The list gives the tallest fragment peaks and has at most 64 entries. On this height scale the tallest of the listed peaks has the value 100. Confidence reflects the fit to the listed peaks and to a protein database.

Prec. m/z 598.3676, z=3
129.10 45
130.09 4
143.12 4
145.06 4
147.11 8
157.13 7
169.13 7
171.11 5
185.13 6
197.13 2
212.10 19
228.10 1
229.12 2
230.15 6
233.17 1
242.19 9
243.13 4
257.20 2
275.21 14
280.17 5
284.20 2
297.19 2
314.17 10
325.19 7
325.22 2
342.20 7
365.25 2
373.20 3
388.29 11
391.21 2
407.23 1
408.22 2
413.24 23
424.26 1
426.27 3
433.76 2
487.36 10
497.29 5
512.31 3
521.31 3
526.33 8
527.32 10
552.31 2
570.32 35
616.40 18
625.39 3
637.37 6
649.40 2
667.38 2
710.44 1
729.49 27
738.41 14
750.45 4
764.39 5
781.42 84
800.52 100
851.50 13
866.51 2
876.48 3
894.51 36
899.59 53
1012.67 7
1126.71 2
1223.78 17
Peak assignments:
ion	m/z
y1 +K	147.11
y2 +K	275.21
y3 +L	388.29
y4 +V	487.36
y5 +E	616.40
y6 +L	729.49
y6^2	365.25
y7 +A	800.52
y8 +V	899.59
y9 +I	1012.67
y10 +N	1126.71
y11 +P	1223.78
y13^2 +PV	710.44
b1 +[Carbamyl]-T	145.06
b5	570.32
b6 +P	667.38
b7 +N	781.42
b7^2	391.21
b8 +I	894.51
b9^2 +V	497.29
y1-H2O	129.10
y1-NH3	130.09
y2-H2O	257.20
b2-H2O	228.10
b5-H2O	552.31
b6-H2O^2	325.19
b7-NH3	764.39
b8-H2O	876.48
a8	866.51
internal VA-CO	143.12
internal AL-CO	157.13
internal PV-CO	169.13
internal VA	171.11
internal AL	185.13
internal PV	197.13
internal PN	212.10
internal EV	229.12
internal TK	230.15
internal LK	242.19
internal LE	243.13
internal IVA	284.20
internal ALE	314.17
internal KPV	325.22
internal LEV	342.20
internal PVPN	408.22
internal VALE	413.24
internal VPNI	424.26
internal TKPV	426.27
internal PVPNI	521.31
Leading candidate: [Carbamyl]-TTKPVPNIVALEVLKK 90%
Molecular formula: C82H145N21O23 | Theoretical neutral mass: 1792.0822 Da | Error: -0.7 ppm | Matched intensity: 89% | Backbone bonds with an ion: 13 of 15 | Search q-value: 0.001 | From protein: Ferritin, Dps family protein (dps3, A0A060HM71) | Location: 9-24 | Organism: Nitrososphaera viennensis | Order taken from the database: T2-K3, P4-V5

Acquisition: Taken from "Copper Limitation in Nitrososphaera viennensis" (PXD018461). This one is from Nitrososphaera viennensis EN76. Sample conditions: strain: EN76; material: cells; treatment: copper limitation (TETA chelator); time: 13 days; extract: TRIzol protein extract. Cleavage enzyme: trypsin. These spectra were measured on Q Exactive Plus. Note that fragments of known charge are reported as if singly charged.